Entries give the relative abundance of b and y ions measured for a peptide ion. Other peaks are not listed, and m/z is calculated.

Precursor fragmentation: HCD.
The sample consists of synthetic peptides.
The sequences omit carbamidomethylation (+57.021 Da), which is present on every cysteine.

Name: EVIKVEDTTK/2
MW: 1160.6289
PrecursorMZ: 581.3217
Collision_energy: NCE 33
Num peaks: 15
147.113 40 y1
229.118 69 b2
248.160 17 y2
342.202 6 b3
349.208 31 y3
410.724 28 y7++
464.235 18 y4
467.266 22 y8++
516.800 5 y9++
569.366 11 b5
593.278 46 y5
692.346 100 y6
813.435 11 b7
820.441 92 y7
933.525 51 y8

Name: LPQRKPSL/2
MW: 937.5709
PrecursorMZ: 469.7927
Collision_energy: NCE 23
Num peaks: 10
211.144 3 b2
316.187 7 y3
360.729 4 b6++
364.724 5 y6++
404.245 10 b7++
413.251 100 y7++
600.383 2 y5
623.399 11 b5
728.441 10 y6
825.494 7 y7

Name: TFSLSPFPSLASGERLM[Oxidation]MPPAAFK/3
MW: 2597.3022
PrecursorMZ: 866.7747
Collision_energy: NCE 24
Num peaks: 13
249.123 15 b2
336.155 11 b3
536.271 11 b5
630.361 4 y6
780.393 4 b7
861.439 26 y16++
909.966 19 y17++
983.500 7 y18++
1032.026 100 y19++
1033.508 26 b19++
1075.542 41 y20++
1132.084 7 y21++
1175.600 30 y22++

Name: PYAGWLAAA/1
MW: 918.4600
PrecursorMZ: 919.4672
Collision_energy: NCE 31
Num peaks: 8
161.092 4 y2
261.123 65 b2
332.160 83 b3
389.182 76 b4
575.261 100 b5
688.345 80 b6
759.382 55 b7
830.420 19 b8

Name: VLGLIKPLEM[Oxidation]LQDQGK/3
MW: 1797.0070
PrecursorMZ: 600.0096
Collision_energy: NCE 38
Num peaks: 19
147.113 24 y1
204.134 51 y2
213.160 92 b2
270.181 58 b3
332.193 42 y3
383.265 4 b4
447.220 52 y4
539.266 3 y9++
575.278 35 y5
587.792 25 y10++
651.840 24 y11++
688.362 45 y6
708.382 4 y12++
793.435 8 y14++
835.398 15 y7
964.440 18 y8
1077.525 13 y9
1174.577 100 y10
1302.672 10 y11

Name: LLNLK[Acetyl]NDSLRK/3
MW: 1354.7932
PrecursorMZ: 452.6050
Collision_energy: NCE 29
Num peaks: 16
147.113 4 y1
227.175 16 b2
252.169 3 y4++
303.214 4 y2
341.218 8 b3
366.704 2 y6++
416.298 3 y3
451.756 28 y7++
503.330 15 y4
508.298 34 y8++
565.320 100 y9++
618.357 11 y5
621.862 47 y10++
732.400 39 y6
902.505 34 y7
1015.589 5 y8

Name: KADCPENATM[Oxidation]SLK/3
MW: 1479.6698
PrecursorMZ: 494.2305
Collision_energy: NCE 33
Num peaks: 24
147.113 8 y1
200.139 3 b2
238.102 2 b4++
260.197 5 y2
286.628 3 b5++
298.160 3 y5++
315.166 10 b3
333.678 1 y6++
347.229 12 y3
351.150 3 b6++
408.171 2 b7++
443.690 4 b8++
455.221 1 y8++
475.197 100 b4
494.264 24 y4
503.747 3 y9++
572.250 8 b5
595.312 34 y5
666.349 20 y6
701.292 18 b6
780.392 26 y7
815.335 8 b7
886.372 1 b8
909.435 1 y8

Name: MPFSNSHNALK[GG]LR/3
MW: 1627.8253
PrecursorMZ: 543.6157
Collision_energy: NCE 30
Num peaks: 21
175.119 4 y1
229.101 2 b2
288.203 4 y2
376.169 3 b3
401.171 2 b7++
458.193 4 b8++
483.286 5 y7++
493.711 3 b9++
526.802 4 y8++
530.341 9 y3
583.823 6 y9++
627.339 40 y10++
643.425 12 y4
700.873 61 y11++
714.462 13 y5
749.400 100 y12++
828.505 17 y6
965.564 4 y7
1052.596 2 y8
1166.639 1 y9
1253.671 2 y10

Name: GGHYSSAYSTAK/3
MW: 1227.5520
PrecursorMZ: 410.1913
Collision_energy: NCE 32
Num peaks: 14
147.113 39 y1
203.618 2 y4++
218.150 51 y2
252.109 46 b3
285.150 5 y5++
295.122 2 b6++
319.198 35 y3
406.230 100 y4
415.172 20 b4
502.204 12 b5
569.293 48 y5
589.237 10 b6
640.330 8 y6
660.274 15 b7

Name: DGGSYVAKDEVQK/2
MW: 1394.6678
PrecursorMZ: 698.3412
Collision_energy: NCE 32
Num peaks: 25
147.113 39 y1
173.056 10 b2
230.077 23 b3
275.171 23 y2
317.109 32 b4
374.240 13 y3
458.759 6 y8++
480.173 19 b5
503.282 19 y4
540.290 19 y9++
579.241 16 b6
583.806 23 y10++
612.317 16 y11++
618.309 23 y5
640.828 42 y12++
650.278 6 b7
746.404 32 y6
817.441 100 y7
893.400 16 b9
916.510 52 y8
1022.443 26 b10
1079.573 19 y9
1121.511 26 b11
1166.605 6 y10
1249.570 6 b12

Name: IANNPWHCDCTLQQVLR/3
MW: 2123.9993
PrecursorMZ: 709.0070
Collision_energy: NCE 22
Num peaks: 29
175.119 12 y1
185.128 21 b2
288.203 9 y2
299.171 8 b3
322.198 7 y5++
378.740 3 y6++
387.271 9 y3
413.214 14 b4
429.264 3 y7++
509.279 3 y8++
515.330 23 y4
554.735 7 b9++
634.750 9 b10++
643.389 46 y5
646.808 3 y10++
685.274 16 b11++
715.337 13 y11++
741.816 11 b12++
756.473 20 y6
805.846 9 b13++
808.377 3 y12++
856.903 100 y13++
869.875 7 b14++
913.925 29 y14++
919.409 9 b15++
970.946 98 y15++
1006.465 58 y16++
1017.551 3 y8
1292.609 4 y10